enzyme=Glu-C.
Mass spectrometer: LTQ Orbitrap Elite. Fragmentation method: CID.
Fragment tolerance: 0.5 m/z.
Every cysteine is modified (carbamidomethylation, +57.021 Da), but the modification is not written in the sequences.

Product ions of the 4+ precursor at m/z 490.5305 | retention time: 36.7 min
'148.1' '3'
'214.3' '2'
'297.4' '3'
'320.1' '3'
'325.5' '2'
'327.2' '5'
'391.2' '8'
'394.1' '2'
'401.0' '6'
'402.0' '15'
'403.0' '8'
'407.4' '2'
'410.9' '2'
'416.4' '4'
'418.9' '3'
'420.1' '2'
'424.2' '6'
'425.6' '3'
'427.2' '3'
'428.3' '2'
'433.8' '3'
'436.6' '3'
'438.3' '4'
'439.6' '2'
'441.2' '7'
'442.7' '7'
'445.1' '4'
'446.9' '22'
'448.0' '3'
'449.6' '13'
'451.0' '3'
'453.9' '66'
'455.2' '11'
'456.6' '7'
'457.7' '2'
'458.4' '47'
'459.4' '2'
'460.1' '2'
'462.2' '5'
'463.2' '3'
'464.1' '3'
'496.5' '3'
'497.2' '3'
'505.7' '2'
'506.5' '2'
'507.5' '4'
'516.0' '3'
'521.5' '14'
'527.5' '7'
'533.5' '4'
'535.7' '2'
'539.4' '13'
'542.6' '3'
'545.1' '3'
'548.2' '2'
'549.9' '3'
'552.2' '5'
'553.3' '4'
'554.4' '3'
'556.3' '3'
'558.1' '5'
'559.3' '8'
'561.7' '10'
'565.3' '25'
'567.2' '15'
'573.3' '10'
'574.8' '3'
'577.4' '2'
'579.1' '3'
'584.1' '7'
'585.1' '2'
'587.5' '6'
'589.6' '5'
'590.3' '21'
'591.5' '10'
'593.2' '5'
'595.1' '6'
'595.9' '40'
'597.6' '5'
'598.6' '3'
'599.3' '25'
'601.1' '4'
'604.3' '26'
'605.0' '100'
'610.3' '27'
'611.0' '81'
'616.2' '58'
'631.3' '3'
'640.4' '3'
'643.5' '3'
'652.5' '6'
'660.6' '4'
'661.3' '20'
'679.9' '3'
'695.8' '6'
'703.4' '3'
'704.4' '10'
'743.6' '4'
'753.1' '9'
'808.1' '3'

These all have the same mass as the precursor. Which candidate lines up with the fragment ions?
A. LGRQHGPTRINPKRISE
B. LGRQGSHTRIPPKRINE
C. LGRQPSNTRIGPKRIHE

Choose C, LGRQPSNTRIGPKRIHE. Compare the matched b and y ions: 12 for A, 15 for B and 23 for C.

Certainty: 99%
Ions assigned: b16(3+) = 605.0 | y16(3+) = 616.2 | y10(2+) = 604.3 | y11(2+) = 661.3 | b14(3+) = 521.5 | b4 = 455.2 | y12(2+) = 704.4 | y13(2+) = 753.1 | b3 = 327.2 | y1 = 148.1